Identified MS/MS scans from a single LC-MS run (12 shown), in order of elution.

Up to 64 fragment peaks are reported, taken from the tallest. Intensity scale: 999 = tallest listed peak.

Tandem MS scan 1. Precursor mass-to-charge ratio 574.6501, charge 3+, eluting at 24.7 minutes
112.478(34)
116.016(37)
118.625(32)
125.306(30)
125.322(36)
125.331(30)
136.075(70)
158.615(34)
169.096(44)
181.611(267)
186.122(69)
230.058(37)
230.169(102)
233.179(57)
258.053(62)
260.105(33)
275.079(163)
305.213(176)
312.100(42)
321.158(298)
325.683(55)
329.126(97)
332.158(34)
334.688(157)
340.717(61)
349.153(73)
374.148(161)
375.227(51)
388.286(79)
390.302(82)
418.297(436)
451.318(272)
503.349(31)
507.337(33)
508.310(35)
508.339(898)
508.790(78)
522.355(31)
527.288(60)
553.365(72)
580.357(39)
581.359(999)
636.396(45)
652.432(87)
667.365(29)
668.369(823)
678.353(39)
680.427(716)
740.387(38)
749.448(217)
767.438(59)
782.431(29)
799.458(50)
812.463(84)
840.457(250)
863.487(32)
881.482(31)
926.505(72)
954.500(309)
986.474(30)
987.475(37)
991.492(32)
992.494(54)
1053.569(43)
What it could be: {"[TMTpro]-LYVC[Carbamidomethyl]NVC[Carbamidomethyl]GK[TMTpro] isolated at M+1": "99%"}
Modified residues: a TMTpro tag on the N-terminus, carbamidomethylation on C4, carbamidomethylation on C7 and a TMTpro tag on K9
Chemical formula: C63[13C]14H127N15[15N]4O20S2
Theoretical neutral mass: 1719.9297 Da
Bonds covered: 8 of 8
Order not fixed by the main ion series: none
Ion assignments:
581.359,b2+
508.339,y2+
668.369,y3+
680.427,b3+
418.297,b1+
954.500,b5+
451.318,y1+
840.457,b4+
305.213,tag ion
275.079,int. C[Carbamidomethyl]N
374.148,int. VC[Carbamidomethyl]N
334.688,y3++
652.432,a3+
812.463,a4+
390.302,a1+
926.505,a5+
553.365,a2+
136.075,Imm-Y
767.438,y4+
1053.569,b6+
260.105,int. VC[Carbamidomethyl]
881.482,y5+

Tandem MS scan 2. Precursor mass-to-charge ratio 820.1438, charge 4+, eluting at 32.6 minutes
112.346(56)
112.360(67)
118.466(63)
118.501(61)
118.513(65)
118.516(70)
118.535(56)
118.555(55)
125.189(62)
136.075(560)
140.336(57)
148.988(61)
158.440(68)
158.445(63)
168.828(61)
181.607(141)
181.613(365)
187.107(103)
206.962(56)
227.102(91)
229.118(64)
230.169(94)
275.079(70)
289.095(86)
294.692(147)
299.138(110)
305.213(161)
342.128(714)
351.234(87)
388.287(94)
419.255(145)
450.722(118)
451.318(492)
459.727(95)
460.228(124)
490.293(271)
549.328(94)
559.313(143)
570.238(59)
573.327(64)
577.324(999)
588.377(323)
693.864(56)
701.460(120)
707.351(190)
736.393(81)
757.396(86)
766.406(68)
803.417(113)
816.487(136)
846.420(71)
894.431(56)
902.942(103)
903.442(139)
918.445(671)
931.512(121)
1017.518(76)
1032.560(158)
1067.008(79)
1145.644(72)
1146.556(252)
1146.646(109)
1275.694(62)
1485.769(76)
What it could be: {"[TMTpro]-NASPEDVEYYNC[Carbamidomethyl]QQELTDDLHK[TMTpro] isolated at M+1": "95%"}
Modified residues: a TMTpro tag on the N-terminus, carbamidomethylation on C12 and a TMTpro tag on K22
Chemical formula: C128[13C]14H216N32[15N]4O50S
Theoretical neutral mass: 3275.5538 Da
Bonds covered: 15 of 21
Order not fixed by the main ion series: P4-E5, N11-E15
Ion assignments:
577.324,b3+
342.128,int. PED
918.445,b6+
136.075,Imm-Y
451.318,y1+
588.377,y2+
490.293,b2+
1146.556,b8+
305.213,tag ion
1032.560,y6+
294.692,y2++
419.255,b1+
559.313,b3-H2O+
903.442,y12++ iso1
816.487,y4+
931.512,y5+
701.460,y3+
803.417,b5+
1146.646,y7+ iso1
902.942,y12++
549.328,a3+
227.102,int. PE
351.234,y3++
289.095,int. C[Carbamidomethyl]Q
757.396,y10-NH3++
1017.518,b7+
1145.644,y7+
275.079,int. NC[Carbamidomethyl]
229.118,int. VE
573.327,y7++
570.238,int. PEDVE
894.431,y12-NH3++

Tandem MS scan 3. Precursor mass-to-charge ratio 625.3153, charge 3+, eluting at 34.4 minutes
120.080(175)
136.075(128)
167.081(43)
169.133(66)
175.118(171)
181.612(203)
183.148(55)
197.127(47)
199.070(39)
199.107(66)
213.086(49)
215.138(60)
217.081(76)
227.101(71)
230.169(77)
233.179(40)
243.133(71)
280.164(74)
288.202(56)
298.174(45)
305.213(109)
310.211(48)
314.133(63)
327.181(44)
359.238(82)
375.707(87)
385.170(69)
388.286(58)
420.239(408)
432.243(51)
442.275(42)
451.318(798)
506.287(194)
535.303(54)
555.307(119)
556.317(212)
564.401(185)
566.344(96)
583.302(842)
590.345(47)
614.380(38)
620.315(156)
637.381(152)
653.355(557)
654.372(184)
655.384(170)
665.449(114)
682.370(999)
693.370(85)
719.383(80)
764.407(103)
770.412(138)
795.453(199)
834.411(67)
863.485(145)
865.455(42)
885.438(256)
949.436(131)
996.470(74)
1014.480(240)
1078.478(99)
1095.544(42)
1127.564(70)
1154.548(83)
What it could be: {"[TMTpro]-DYVIEDDVNM[Oxidation]AIR isolated at M+1": "99%"}
Modified residues: a TMTpro tag on the N-terminus and oxidation on M10
Chemical formula: C74[13C]7H130N18[15N]2O28S
Theoretical neutral mass: 1871.9260 Da
Bonds covered: 11 of 12
Order not fixed by the main ion series: N9-M10
Ion assignments:
682.370,b3+
583.302,b2+
420.239,b1+
885.438,y8-CH4SO+
1014.480,y9-CH4SO+
556.317,y5-CH4SO+
795.453,b4+
654.372,a3+
175.118,y1+
655.384,y6-CH4SO+
620.315,y5+
770.412,y7-CH4SO+
949.436,y8+
136.075,Imm-Y
555.307,a2+
305.213,tag ion
1078.478,y9+
1154.548,b7+
359.238,y3+
719.383,y6+
243.133,int. IE
1127.564,y10-CH4SO+
834.411,y7+
215.138,int. IE-CO
288.202,y2+
442.275,y4-CH4SO+

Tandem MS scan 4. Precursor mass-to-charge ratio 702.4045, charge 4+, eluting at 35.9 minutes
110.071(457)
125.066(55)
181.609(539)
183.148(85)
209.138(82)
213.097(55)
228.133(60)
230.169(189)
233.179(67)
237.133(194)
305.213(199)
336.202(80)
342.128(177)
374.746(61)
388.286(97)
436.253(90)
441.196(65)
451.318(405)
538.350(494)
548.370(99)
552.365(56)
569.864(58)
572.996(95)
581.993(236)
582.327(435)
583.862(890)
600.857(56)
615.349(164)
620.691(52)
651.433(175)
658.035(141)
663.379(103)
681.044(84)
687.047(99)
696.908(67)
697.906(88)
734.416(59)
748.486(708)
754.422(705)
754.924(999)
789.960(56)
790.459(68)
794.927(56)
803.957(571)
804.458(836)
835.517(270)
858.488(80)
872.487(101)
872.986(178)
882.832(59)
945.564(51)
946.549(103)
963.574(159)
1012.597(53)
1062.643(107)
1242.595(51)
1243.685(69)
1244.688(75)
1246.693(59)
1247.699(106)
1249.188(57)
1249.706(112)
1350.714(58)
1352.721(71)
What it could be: {"[TMTpro]-MLNAK[TMTpro]PEDVHVQSPLSK[TMTpro] isolated at M+1": "99%"}
Modified residues: a TMTpro tag on the N-terminus, a TMTpro tag on K5 and a TMTpro tag on K17
Chemical formula: C106[13C]21H212N26[15N]6O35S
Theoretical neutral mass: 2804.6040 Da
Bonds covered: 14 of 16
Order not fixed by the main ion series: L2-N3, P6-E7
Ion assignments:
754.924,b8++ iso1
583.862,b5++
804.458,b9++ iso1
748.486,y4+
754.422,b8++
803.957,b9++
538.350,y2+
110.071,Imm-H
582.327,b10+++ iso1
451.318,y1+
835.517,y5+
581.993,b10+++
305.213,tag ion
237.133,int. VH
872.986,b10++ iso1
342.128,int. PED
651.433,y3+
963.574,y6+
1062.643,y7+
946.549,y6-NH3+
663.379,b3+
872.487,b10++
436.253,b1+
209.138,int. VH-CO
336.202,int. VHV
696.908,b7++
441.196,int. PEDV
374.746,y4++
228.133,int. LN
734.416,b4+
945.564,y6-H2O+

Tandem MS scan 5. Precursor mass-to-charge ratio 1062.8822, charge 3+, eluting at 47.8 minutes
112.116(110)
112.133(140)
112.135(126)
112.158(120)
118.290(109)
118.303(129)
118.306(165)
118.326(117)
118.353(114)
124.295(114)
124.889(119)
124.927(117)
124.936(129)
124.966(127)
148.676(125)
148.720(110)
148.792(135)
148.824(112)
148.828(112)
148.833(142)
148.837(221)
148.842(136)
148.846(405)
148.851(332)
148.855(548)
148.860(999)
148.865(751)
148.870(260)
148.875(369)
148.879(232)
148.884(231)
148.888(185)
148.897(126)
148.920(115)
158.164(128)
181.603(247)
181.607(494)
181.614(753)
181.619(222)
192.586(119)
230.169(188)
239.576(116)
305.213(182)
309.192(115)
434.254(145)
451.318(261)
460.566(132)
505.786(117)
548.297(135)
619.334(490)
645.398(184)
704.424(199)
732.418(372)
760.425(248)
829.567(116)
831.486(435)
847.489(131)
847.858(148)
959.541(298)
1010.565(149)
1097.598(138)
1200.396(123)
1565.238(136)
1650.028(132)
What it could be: {"[TMTpro]-ENALVQMADGNQAQLAMSHLN[Deamidated]GHK[TMTpro]": "90%"}
Modified residues: a TMTpro tag on the N-terminus, deamidation on N21 and a TMTpro tag on K24
Chemical formula: C122[13C]14H222N36[15N]4O43S2
Theoretical neutral mass: 3185.6207 Da
Bonds covered: 11 of 23
Order not fixed by the main ion series: M7-M17, H19-L20, G22-H23
Ion assignments:
619.334,b3+
831.486,b5+
732.418,b4+
959.541,b6+
451.318,y1+
760.425,y4+
704.424,a4+
645.398,y3+
305.213,tag ion
1010.565,y6+
434.254,b1+
1097.598,y7+
548.297,b2+
505.786,y6++

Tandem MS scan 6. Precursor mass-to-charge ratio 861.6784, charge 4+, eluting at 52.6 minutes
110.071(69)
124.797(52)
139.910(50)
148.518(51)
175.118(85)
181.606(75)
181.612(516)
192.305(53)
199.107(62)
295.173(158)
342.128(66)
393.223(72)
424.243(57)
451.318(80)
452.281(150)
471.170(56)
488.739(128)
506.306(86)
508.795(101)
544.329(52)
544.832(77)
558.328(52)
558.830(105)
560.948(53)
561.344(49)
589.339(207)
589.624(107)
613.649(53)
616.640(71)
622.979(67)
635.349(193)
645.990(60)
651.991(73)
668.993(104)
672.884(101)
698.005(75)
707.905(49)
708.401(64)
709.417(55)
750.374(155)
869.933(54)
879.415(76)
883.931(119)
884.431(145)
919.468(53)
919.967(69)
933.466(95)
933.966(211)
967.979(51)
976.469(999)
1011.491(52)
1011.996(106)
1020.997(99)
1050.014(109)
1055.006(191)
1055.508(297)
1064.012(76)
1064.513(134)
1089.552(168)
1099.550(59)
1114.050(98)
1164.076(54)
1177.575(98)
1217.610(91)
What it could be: {"[TMTpro]-FHIYNGTRPC[Carbamidomethyl]ESVSSSVQLPEDELFAR isolated at M+1": "90%", "[TMTpro]-FHIYN[Deamidated]GTRPC[Carbamidomethyl]ESVSSSVQLPEDELFAR": "5%"}
Either deamidation, or the instrument picked a heavier isotope.
Modified residues: a TMTpro tag on the N-terminus and carbamidomethylation on C10
Chemical formula: C145[13C]7H233N39[15N]2O48S
Theoretical neutral mass: 3441.6948 Da
Bonds covered: 14 of 26
Order not fixed by the main ion series: I3-S12, F25-A26
Ion assignments for the leading candidate:
976.469,y8+
1055.508,b16-NH3++
933.966,b13++ iso1
589.339,b2+
635.349,y5+
1055.006,b16-H2O++
1089.552,y9+
295.173,b2++
750.374,y6+
452.281,b1+
884.431,b12++ iso1
1064.513,b16++ iso1
488.739,y8++
883.931,b12++
589.624,b12+++
1011.996,b15-H2O++ iso1
1177.575,b18++
933.466,b13++
1217.610,y10+
506.306,y4+
175.118,y1+
1064.012,b16++
879.415,y7+
393.223,y3+
110.071,Imm-H
342.128,int. PED
424.243,b4-H2O++
471.170,int. PEDE
1011.491,b15-H2O++
967.979,b14-H2O++
561.344,a2+

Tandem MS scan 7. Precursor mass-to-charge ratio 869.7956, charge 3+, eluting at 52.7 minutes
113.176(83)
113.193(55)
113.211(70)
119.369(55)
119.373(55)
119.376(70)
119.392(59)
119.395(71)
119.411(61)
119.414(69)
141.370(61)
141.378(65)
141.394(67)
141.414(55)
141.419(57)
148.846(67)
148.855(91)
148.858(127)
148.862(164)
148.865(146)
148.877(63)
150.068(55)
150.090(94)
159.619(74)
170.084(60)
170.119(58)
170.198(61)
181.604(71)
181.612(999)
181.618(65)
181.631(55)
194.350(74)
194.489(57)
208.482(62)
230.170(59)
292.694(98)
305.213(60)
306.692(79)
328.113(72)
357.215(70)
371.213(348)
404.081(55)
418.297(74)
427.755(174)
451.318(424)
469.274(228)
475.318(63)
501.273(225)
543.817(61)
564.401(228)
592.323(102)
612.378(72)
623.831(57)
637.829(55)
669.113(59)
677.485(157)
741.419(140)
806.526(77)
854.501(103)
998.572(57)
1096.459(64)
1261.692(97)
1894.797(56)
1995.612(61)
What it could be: {"[TMTpro]-LGHELM[Oxidation]LC[Carbamidomethyl]APDDQELLK[TMTpro] isolated at M+1": "99%"}
Modified residues: a TMTpro tag on the N-terminus, oxidation on M6, carbamidomethylation on C8 and a TMTpro tag on K17
Chemical formula: C101[13C]14H190N24[15N]4O35S2
Theoretical neutral mass: 2605.3741 Da
Bonds covered: 12 of 16
Order not fixed by the main ion series: L7-C8, P10-Q13
Ion assignments:
451.318,y1+
371.213,b4++
564.401,y2+
501.273,b6++
427.755,b5++
677.485,y3+
741.419,b4+
854.501,b5+
1261.692,y8+
306.692,b3++
806.526,y4+
418.297,b1+
612.378,b3+
328.113,int. PDD
475.318,b2+
305.213,tag ion
637.829,b8++

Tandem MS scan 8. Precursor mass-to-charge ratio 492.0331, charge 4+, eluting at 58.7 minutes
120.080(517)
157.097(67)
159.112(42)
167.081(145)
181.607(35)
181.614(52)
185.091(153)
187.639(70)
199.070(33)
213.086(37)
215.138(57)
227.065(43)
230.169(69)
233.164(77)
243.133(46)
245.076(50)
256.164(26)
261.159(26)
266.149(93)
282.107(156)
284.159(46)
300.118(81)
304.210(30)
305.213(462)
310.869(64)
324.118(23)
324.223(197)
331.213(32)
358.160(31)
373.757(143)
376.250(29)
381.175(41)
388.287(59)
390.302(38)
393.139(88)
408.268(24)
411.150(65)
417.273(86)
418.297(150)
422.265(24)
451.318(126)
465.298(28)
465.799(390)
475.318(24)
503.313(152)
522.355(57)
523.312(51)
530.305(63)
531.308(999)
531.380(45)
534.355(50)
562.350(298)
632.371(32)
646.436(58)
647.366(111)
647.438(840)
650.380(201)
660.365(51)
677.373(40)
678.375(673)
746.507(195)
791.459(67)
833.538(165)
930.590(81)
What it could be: {"[TMTpro]-PEFLEDPSVLT[Dehydrated]K[TMTpro]": "90%"}
Modified residues: a TMTpro tag on the N-terminus, dehydration on T11 and a TMTpro tag on K12
Chemical formula: C79[13C]14H147N15[15N]4O26
Theoretical neutral mass: 1964.1116 Da
Bonds covered: 10 of 11
Order not fixed by the main ion series: P1-E2
Ion assignments:
531.308,b2+
647.438,y3+
678.375,b3+
120.080,Imm-F
305.213,tag ion
465.799,y6++
650.380,a3+
324.223,y3++
746.507,y4+
833.538,y5+
282.107,int. DPS-H2O
185.091,int. PS
503.313,a2+
167.081,int. PS-H2O
373.757,y4++
451.318,y1+
266.149,int. PSV-H2O
417.273,y5++
930.590,y6+
300.118,int. DPS
233.164,int. FL-CO
157.097,int. PS-CO
791.459,b4+
215.138,int. LE-CO
523.312,y7++
660.365,b3-H2O+
534.355,y2+
245.076,int. ED
284.159,int. PSV
243.133,int. LE
227.065,int. ED-H2O
213.086,int. DP
358.160,int. LED
261.159,int. FL
408.268,y5-H2O++

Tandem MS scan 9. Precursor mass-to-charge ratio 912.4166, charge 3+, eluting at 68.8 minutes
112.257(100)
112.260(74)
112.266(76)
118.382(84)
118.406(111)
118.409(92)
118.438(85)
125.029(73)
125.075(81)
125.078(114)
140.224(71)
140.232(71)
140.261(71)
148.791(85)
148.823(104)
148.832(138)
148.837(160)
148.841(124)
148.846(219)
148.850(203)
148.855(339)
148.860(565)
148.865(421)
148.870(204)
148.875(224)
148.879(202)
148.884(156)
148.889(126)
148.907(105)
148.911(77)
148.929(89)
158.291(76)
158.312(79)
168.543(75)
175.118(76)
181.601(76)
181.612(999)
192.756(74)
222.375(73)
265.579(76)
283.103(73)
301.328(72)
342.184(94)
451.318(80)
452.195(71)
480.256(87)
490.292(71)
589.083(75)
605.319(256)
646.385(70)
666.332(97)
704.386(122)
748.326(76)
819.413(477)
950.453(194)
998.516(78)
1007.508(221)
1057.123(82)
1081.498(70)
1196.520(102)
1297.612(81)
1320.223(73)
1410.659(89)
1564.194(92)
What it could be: {"[TMTpro]-GQDVDMMDQNGMTPLMWAAYR isolated at M+1": "99%"}
Modified residues: a TMTpro tag on the N-terminus
Chemical formula: C110[13C]7H181N29[15N]2O36S4
Theoretical neutral mass: 2733.2344 Da
Bonds covered: 12 of 20
Order not fixed by the main ion series: G1-Q2, N10-T13, P14-M16, A18-Y20
Ion assignments:
819.413,b5+
605.319,b3+
1007.508,y8+
950.453,b6+
704.386,b4+
1196.520,b8+
666.332,y5+
342.184,int. PLM
1410.659,y12+
480.256,y4+
175.118,y1+
490.292,b2+
1081.498,b7+

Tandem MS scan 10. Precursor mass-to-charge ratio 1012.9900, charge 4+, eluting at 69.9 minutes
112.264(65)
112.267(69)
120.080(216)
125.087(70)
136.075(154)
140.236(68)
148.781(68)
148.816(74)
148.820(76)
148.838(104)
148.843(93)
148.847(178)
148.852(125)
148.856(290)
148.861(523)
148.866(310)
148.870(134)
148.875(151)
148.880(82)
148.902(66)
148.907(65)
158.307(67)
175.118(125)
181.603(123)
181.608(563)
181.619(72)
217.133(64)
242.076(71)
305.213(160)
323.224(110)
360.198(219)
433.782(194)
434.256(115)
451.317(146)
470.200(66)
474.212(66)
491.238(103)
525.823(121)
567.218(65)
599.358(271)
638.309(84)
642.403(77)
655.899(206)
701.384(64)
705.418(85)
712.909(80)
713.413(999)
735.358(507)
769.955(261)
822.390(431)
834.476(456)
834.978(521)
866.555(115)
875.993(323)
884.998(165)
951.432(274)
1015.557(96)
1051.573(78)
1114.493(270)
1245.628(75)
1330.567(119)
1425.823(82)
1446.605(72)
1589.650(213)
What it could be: {"[TMTpro]-EK[TMTpro]PSFIDLETFNAGSDVGSDSEYESPFMGGAR isolated at M+1": "98%"}
Modified residues: a TMTpro tag on the N-terminus and a TMTpro tag on K2
Chemical formula: C165[13C]14H269N39[15N]4O61S
Theoretical neutral mass: 4046.9341 Da
Bonds covered: 20 of 31
Order not fixed by the main ion series: P3-S4, F11-N12, A13-V17, G18-D20, S21-E22, G29-A31
Ion assignments:
713.413,b7++
834.978,b9++ iso1
735.358,y7+
834.476,b9++
822.390,y8+
875.993,b10-H2O++
951.432,y9+
599.358,b5++
1114.493,y10+
769.955,b8++
360.198,y4+
120.080,Imm-F
1589.650,y15+
655.899,b6++
433.782,b2++
884.998,b10++
305.213,tag ion
136.075,Imm-Y
175.118,y1+
525.823,b4++
1330.567,y12+
866.555,b2+
434.256,b1+
491.238,y5+
1015.557,b12++
638.309,y6+
1425.823,b7+
474.212,y5-NH3+

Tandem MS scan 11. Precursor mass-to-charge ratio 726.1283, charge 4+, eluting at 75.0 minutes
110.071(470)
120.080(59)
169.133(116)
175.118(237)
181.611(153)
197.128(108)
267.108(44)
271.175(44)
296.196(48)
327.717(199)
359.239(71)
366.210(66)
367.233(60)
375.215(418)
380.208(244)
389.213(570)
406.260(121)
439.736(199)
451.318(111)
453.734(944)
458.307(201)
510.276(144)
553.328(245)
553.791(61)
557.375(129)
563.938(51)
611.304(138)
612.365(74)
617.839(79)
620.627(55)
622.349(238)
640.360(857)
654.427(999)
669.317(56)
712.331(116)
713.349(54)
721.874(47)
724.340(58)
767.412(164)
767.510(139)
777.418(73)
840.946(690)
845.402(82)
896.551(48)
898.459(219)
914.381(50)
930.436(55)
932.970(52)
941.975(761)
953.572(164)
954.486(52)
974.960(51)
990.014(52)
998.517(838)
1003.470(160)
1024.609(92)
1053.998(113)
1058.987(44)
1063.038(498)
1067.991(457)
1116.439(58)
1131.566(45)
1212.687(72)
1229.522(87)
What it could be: {"[TMTpro]-TFSHELSDFGLESTAGEIPVVAIR, carrying a sodium ion in place of a proton (+21.982 Da) at an undetermined site": "90%"}
Ion assignments:
654.427,y6+
453.734,b5++
640.360,b3+
998.517,y19++
941.975,y18++
840.946,y16++
389.213,b4++
1063.038,y20++
110.071,Imm-H
1067.991,b17++
553.328,b2+
380.208,b4-H2O++
622.349,b3-H2O+
175.118,y1+
898.459,y17++
458.307,y4+
327.717,y6++
953.572,y9+
767.412,y15++
1003.470,b16++
510.276,b6++
767.510,y7+
611.304,b8++
557.375,y5+
406.260,b1+
169.133,int. PV-CO
197.128,int. PV
1024.609,y10+
845.402,b12++
612.365,a3+
777.418,b4+
1212.687,y12+
359.239,y3+
553.791,b7++
367.233,int. PVVA
120.080,Imm-F
930.436,b14-H2O++
713.349,b10++
932.970,y18-H2O++
974.960,b15++
296.196,int. PVV
896.551,y8+
721.874,prec-NH3++++
1131.566,y21++
1058.987,b17-H2O++
267.108,int. HE
271.175,y2-NH3+

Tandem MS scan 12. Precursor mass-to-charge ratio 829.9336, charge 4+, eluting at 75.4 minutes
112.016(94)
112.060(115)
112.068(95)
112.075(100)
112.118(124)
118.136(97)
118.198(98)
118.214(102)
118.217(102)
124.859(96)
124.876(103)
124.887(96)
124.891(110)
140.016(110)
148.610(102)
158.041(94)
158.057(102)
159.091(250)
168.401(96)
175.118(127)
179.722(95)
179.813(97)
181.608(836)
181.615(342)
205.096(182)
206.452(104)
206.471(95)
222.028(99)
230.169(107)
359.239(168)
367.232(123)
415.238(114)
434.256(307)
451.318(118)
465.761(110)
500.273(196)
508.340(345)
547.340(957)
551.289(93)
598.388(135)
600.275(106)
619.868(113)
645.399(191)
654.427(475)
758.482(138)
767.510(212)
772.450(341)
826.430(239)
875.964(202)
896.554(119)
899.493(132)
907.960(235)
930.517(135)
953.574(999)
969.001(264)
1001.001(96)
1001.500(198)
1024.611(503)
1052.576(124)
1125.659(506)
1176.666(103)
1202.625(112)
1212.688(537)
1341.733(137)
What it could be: {"[TMTpro]-ELPQGTSGQLWYYGEHLFM[Oxidation]LHGK[TMTpro] isolated at M+1": "99%"}
Modified residues: a TMTpro tag on the N-terminus, oxidation on M19 and a TMTpro tag on K23
Chemical formula: C141[13C]14H229N33[15N]4O41S
Theoretical neutral mass: 3314.7043 Da
Bonds covered: 13 of 22
Order not fixed by the main ion series: P3-Q4, G5-T6, S7-Q9, Y13-L17, F18-M19
Ion assignments:
547.340,b2+
508.340,y2+
772.450,b4+
434.256,b1+
969.001,y13-CH4SO++
159.091,Imm-W
826.430,y11++
907.960,y12++
875.964,y12-CH4SO++
1001.500,y13++ iso1
645.399,y3+
758.482,y4+
930.517,b6+
1052.576,y6+
451.318,y1+
1202.625,b9+
1001.001,y13++
551.289,y11+++

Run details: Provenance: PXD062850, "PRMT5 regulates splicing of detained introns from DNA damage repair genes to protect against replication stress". Organism(s): Homo sapiens. The study asks why Merkel cell carcinoma cells are sensitive to PRMT5 inhibition. Cells were treated with a PRMT5 inhibitor for 4, 8 or 12 days and profiled by multiplexed TMT proteomics, alongside CRISPR screening and transcriptome analysis of detained intron splicing. Recorded for this sample: material: Merkel cell carcinoma cells. The peptides result from digestion with trypsin. Instrument: Orbitrap Eclipse (fragmentation by HCD).